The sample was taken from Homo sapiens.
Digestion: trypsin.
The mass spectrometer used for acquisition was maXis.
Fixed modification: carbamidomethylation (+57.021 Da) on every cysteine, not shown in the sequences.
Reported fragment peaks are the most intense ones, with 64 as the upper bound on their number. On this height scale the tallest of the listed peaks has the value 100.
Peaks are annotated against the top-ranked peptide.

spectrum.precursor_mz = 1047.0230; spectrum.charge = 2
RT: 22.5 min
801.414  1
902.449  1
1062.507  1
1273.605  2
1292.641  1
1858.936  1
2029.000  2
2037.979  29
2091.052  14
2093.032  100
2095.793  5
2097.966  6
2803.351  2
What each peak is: 801.414 = y(7)+ | 902.449 = y(8)+ | 1858.936 = y(16)+ | 1292.641 = b(11)+ | 2093.032 = p+
Putative peptide: AYKSELEEQLTPVAEETR
Chance of being right: 60%
Other candidates: other (40%)